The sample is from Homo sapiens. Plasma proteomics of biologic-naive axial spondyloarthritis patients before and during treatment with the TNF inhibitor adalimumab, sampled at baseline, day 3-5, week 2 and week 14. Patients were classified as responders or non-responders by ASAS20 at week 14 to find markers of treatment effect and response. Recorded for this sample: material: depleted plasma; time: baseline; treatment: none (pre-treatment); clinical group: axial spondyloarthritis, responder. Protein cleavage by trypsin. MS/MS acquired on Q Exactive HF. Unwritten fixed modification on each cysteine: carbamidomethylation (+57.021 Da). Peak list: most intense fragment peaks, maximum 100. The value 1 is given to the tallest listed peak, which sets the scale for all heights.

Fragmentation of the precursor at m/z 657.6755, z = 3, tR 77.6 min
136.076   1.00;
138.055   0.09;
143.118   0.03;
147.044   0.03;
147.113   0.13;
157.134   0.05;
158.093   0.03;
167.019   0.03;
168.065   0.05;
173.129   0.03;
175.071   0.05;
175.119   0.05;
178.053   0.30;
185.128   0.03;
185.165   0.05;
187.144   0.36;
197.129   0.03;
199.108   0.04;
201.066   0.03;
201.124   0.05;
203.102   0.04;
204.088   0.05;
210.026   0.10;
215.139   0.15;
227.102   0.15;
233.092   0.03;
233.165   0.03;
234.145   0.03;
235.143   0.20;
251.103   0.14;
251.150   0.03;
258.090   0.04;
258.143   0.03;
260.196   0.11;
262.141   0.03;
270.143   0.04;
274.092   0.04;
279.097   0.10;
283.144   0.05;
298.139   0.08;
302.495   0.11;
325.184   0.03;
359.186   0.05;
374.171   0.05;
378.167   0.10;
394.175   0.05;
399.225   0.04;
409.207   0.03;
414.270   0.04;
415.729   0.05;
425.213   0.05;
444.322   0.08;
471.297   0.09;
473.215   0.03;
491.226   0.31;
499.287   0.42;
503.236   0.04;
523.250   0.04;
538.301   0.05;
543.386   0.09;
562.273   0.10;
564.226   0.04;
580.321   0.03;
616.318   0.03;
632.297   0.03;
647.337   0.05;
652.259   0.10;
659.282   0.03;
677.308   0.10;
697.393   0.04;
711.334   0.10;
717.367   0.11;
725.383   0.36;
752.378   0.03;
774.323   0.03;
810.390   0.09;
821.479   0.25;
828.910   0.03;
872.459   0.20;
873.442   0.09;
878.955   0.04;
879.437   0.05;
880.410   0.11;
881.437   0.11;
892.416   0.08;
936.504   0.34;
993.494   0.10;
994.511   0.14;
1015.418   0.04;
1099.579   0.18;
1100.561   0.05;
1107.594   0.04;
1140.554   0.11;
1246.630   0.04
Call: KEAGIPEFYDYDVALIK
Confidence in the match: 99%
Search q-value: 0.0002 | Taxon: Homo sapiens | Neutral mass: 1970.005 Da
Assignments: imm(Y) (136.08); b5 (499.29); b7 (725.38); y3^2 (187.14); y8 (936.50); y7 (821.48); b8 (872.46); internal-PE (227.10); internal-YD-CO (251.10); y1 (147.11); y2 (260.20); internal-PEFYD (652.26); internal-YDV (378.17); internal-YD (279.10); y5 (543.39); y4 (444.32); internal-AL-CO (157.13); internal-PEF (374.17); internal-PE-CO (199.11); internal-DVAL (399.23); y10 (1246.63); b2 (258.14); internal-AL (185.13)